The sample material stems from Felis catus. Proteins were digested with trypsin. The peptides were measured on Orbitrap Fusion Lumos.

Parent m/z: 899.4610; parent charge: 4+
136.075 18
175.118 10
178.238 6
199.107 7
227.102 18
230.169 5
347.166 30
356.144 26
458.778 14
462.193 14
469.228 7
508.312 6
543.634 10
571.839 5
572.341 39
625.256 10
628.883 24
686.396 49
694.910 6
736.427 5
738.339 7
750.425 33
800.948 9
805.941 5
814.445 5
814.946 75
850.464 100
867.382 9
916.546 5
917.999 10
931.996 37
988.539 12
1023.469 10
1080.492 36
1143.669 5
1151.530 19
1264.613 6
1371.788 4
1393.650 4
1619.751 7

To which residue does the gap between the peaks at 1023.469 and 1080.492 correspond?
The gap equals 57.023 and corresponds to glycine (G), which has a residue mass of 57.021.

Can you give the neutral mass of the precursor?
3593.815 Da, i.e. (m/z − 1.00728) × 4.

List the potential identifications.
[+229.1629]-K[+229.1629]DVDVQIDQEAYLPEEIAGGVEIYN[+0.9840]GDR - 99%

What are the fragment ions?
b(11)++: 850.464
b(10)++: 814.946
b(8)++: 686.396
b(6)++: 572.341
b(12)++: 931.996
y(10): 1080.492
b(9)++: 750.425
y(3): 347.166
internal PEE: 356.144
b(7)++: 628.883
y(11): 1151.530
internal PE: 227.102
Imm-Y: 136.075
b(4)++: 458.778
y(4): 462.193
b(13)++: 988.539
y(9): 1023.469
y(5): 625.256
y(1): 175.118
y(7): 867.382
y(15): 1619.751
internal PE-CO: 199.107
y(6): 738.339
internal LPEE: 469.228
y(12): 1264.613
b(5)++: 508.312
b(4): 916.546
b(10)-H2O++: 805.941
whole tag: 230.169
b(6): 1143.669
y(13): 1393.650
b(8): 1371.788

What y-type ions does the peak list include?
y1, y3, y4, y5, y6, y7, y9, y10, y11, y12, y13 and y15.

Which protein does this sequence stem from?
ATPase H+ transporting V1 subunit E1 (ATP6V1E1, A0ABI7Z0R8), residues 161 to 188.